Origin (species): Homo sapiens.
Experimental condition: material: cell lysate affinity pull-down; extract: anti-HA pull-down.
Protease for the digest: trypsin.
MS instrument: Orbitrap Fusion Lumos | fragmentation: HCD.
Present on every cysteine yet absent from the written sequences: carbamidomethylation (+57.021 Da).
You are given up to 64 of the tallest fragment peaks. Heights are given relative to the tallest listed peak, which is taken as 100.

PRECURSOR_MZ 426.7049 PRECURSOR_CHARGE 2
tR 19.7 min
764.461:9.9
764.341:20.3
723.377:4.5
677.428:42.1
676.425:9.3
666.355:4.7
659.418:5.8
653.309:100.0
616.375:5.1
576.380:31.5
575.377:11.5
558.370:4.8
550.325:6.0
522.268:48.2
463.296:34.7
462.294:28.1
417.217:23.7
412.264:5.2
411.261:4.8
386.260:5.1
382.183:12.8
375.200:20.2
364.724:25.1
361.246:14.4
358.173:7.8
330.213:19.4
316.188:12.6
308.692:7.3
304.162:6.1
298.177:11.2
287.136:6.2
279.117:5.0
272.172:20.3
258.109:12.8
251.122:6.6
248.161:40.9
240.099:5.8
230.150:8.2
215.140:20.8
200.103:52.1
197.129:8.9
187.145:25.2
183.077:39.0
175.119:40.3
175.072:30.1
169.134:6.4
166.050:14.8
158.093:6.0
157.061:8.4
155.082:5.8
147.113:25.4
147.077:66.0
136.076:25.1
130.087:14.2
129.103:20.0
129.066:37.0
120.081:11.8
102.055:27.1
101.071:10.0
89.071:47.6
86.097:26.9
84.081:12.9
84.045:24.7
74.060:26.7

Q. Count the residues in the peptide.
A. A total of 7 residues.

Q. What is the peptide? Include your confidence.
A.
  AQMFAER	very high, 99%

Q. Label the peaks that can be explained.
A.
  175.12 y1
  304.16 y2
  375.20 y3
  522.27 y4
  653.31 y5
  200.10 b2
  158.09 y1-NH3
  287.14 y2-NH3
  358.17 y3-NH3
  764.34 y6-NH3
  382.18 y6-H2O++
  183.08 b2-NH3
  84.05 imm E-H2O
  101.07 imm Q
  102.06 imm E
  120.08 imm F

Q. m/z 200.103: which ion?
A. The peak at m/z 200.103 comes from b2, that is, the first 2 residues (AQ), charge 1+.

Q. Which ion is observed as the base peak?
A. Assignment for m/z 653.309: y5, i.e. the last 5 residues (MFAER), charge 1+.

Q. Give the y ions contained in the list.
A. y1, y2, y3, y4 and y5.

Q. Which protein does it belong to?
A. Probable ATP-dependent RNA helicase DDX27 (DDX27, Q96GQ7), residues 676 to 682.